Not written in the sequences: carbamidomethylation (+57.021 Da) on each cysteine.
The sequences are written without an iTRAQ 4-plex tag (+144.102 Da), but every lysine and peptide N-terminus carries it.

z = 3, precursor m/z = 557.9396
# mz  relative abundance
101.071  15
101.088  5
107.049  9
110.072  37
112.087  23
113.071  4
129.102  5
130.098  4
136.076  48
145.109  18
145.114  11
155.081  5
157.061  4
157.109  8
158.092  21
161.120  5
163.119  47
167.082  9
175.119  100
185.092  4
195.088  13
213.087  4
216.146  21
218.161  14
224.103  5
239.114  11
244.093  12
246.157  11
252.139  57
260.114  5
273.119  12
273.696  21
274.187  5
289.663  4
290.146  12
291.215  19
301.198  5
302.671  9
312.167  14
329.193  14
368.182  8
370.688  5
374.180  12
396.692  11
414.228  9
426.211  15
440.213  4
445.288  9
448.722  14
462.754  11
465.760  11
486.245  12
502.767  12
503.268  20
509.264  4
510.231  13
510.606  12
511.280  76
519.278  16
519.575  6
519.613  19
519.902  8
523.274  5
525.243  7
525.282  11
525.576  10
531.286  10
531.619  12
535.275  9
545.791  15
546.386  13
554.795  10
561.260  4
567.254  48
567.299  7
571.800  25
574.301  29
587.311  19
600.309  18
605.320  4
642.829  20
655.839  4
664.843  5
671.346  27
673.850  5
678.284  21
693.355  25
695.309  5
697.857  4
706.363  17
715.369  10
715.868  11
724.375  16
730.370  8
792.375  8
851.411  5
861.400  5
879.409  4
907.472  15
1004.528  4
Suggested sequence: T(ph)HTSPPRAPSSPGR 0.45; THTS(ph)PPRAPSSPGR 0.35; THT(ph)SPPRAPSSPGR 0.15
Organism: Mus musculus
Observed mass: 1670.797 Da
Peak labels, taking the likeliest candidate: 110.072 (imm H); 112.087 (imm R-NH3); 145.109 (cleaved tag); 157.109 (y1-H2O); 158.092 (y1-NH3); 175.119 (y1); 312.167 (y3-NH3); 329.193 (y3); 414.228 (y8++); 462.754 (y9++); 502.767 (y10-NH3++); 511.280 (y10++); 525.282 (precursor-H3PO4+++); 545.791 (y11-H2O++); 554.795 (y11++); 600.309 (y6); 605.320 (y12++); 664.843 (y13-H2O++); 671.346 (y7); 673.850 (y13++); 907.472 (y9-NH3); 1004.528 (y10-NH3)

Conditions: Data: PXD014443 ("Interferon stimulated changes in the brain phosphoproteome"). Organism(s): Mus musculus. Sample conditions: material: primary astrocytes; extract: singly phosphorylated peptides; fraction: 2. enzyme=trypsin. Instrument for these spectra: Q Exactive.